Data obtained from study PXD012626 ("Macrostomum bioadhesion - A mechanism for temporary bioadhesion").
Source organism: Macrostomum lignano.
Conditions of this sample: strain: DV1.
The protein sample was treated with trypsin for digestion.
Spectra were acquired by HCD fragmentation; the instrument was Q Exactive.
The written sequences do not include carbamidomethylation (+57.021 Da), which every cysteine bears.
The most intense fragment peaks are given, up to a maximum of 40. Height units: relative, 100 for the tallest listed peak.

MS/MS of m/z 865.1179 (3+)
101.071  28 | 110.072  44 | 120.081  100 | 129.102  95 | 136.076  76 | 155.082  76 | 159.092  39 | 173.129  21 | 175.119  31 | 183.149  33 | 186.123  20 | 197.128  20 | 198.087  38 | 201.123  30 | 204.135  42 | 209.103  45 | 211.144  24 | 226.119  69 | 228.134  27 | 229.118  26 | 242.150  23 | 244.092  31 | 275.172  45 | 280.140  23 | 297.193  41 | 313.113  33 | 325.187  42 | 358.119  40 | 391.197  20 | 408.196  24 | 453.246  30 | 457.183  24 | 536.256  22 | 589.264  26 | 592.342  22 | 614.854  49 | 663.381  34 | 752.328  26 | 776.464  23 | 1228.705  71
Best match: AHAQQSELDQSAVPGAVQLAGFLAGK - 90%
PTMs: none; Formula: C113H181N33O37; Theoretical neutral mass: 2592.3296 Da; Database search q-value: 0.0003
Labelled peaks: 204.135 [y2] | 275.172 [y3] | 592.342 [y6] | 663.381 [y7] | 776.464 [y8] | 1228.705 [y13] | 614.854 [y13(2+)] | 209.103 [b2] | 280.140 [b3] | 408.196 [b4] | 536.256 [b5] | 752.328 [b7] | 129.102 [y1-H2O] | 186.123 [y2-H2O] | 589.264 [b11-H2O(2+)] | 226.119 [internal-PGA] | 228.134 [internal-GAV] | 242.150 [internal-LAG] | 325.187 [internal-AVPG] | 453.246 [internal-PGAVQ] | 101.071 [imm. Q] | 110.072 [imm. H] | 120.081 [imm. F]